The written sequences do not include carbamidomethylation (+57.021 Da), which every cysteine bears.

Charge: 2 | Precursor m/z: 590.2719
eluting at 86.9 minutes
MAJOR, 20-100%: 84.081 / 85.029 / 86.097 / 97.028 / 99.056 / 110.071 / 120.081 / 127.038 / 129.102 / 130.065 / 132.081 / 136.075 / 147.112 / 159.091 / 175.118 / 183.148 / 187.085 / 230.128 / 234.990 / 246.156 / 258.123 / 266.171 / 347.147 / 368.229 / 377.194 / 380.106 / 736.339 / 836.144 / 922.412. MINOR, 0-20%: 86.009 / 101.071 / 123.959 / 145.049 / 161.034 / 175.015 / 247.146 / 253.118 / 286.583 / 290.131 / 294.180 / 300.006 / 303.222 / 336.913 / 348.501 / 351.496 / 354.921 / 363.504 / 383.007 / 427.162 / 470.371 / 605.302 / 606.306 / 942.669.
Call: AWWMIDMAR - 0.99
PTMs: none
Molecular formula: C54H78N14O12S2
Monoisotopic mass: 1178.5365 Da
Error: -6.1 ppm
Bonds covered: 6 of 8
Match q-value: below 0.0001
Protein's organism: Nitrospira moscoviensis
Neutral mass: 1178.529 Da
Residues whose order the peaks leave open: A1-W2, I5-D6
Assignments:
m/z 86.097: immonium L/I
m/z 175.118: y1
m/z 159.091: immonium W
m/z 230.128: a2
m/z 377.194: y3
m/z 736.339: y6
m/z 922.412: y7
m/z 258.123: b2
m/z 246.156: y2
m/z 605.302: y5

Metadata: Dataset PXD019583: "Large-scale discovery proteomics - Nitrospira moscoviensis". Species sampled: Nitrospira moscoviensis. The sample: run type: fraction series; strain: M-1; genome: NZ_CP011801.1; material: cells; medium: NOB mineral salts medium with nitrite; setting: membrane bioreactor, steady state; extract: soluble protein fraction, high pH reversed-phase fractionated; fraction: high pH fraction 8. For digestion, trypsin was used. Measured on Q Exactive.